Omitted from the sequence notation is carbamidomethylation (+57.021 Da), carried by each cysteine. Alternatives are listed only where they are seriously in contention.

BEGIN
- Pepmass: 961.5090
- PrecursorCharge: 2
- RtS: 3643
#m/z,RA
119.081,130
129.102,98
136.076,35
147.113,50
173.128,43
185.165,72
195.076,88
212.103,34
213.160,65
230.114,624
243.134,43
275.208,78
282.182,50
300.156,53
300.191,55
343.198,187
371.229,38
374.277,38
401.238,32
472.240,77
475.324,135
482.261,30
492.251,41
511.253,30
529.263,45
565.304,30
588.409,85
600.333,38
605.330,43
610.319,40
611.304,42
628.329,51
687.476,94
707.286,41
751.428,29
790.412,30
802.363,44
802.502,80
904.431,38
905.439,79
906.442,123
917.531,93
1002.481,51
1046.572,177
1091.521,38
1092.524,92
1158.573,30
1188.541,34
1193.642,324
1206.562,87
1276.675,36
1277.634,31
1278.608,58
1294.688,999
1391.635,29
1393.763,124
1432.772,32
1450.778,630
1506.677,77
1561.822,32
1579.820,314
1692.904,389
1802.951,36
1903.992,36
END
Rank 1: TQLEGVTFEDDVLTVKK, probability 99%
PTMs: none | Elemental formula: C85H140N20O30 | Error: -0.5 ppm | Matched intensity: 77% | Cleavages seen: 15 of 16 | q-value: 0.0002 | Precursor neutral mass: 1921.003 Da | Specificity: one end was not made by the enzyme | Residues whose order the peaks leave open: T1-Q2
Peak annotations: {"y(1)-H2O": 129.102, "y(1)": 147.113, "internal-VL-CO": 185.165, "b(2)-H2O": 212.103, "internal-VL": 213.160, "b(2)": 230.114, "internal-LE": 243.134, "y(2)": 275.208, "internal-LEG": 300.156, "b(3)": 343.198, "y(3)": 374.277, "b(4)": 472.240, "y(4)": 475.324, "b(5)-H2O": 511.253, "b(5)": 529.263, "y(5)": 588.409, "a(6)": 600.333, "b(6)-H2O": 610.319, "b(6)-NH3": 611.304, "b(6)": 628.329, "y(6)": 687.476, "y(14)^2+": 790.412, "y(7)": 802.502, "y(8)": 917.531, "y(9)": 1046.572, "y(10)": 1193.642, "y(11)-H2O": 1276.675, "y(11)": 1294.688, "y(12)": 1393.763, "y(13)-H2O": 1432.772, "y(13)": 1450.778, "y(14)-H2O": 1561.822, "y(14)": 1579.820, "y(15)": 1692.904, "y(16)-H2O": 1802.951}

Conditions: The protease here was trypsin. Analysis was carried out on Orbitrap Exploris 480.